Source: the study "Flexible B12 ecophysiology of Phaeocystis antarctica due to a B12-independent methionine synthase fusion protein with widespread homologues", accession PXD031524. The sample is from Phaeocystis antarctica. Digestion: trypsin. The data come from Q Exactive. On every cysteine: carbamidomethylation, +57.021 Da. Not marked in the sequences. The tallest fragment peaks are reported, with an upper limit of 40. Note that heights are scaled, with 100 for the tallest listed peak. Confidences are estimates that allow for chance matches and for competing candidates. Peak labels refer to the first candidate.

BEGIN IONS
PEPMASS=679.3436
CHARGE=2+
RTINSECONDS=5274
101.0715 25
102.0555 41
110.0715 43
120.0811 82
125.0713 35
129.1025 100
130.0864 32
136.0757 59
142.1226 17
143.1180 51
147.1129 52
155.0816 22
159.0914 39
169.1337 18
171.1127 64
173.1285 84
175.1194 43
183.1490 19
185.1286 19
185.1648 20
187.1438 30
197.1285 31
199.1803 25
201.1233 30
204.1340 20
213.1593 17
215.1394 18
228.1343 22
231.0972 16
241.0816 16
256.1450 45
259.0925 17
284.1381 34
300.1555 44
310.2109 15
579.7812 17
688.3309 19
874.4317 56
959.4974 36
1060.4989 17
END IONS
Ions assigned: 120.0811 [Imm-F] | 129.1025 [y1-H2O+] | 130.0864 [y1-NH3+] | 136.0757 [Imm-Y] | 147.1129 [y1+] | 159.0914 [Imm-W] | 173.1285 [a2+] | 201.1233 [b2+] | 204.1340 [y2+] | 688.3309 [y6+] | 874.4317 [y8+]
Suggested sequence: SLPWSVSFSYGK - 0.99
Calculated monoisotopic mass: 1356.6714 Da
Matched intensity: 41%
Cleavages seen: 5 of 11
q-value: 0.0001
Protein: fructose-bisphosphate aldolase (PANT1444_LOCUS10603, A0A7S0EM56)
Protein positions: 321-332
Species: Phaeocystis antarctica
Residues whose order the peaks leave open: S1-L2, P3-W4, S5-V6, S7-Y10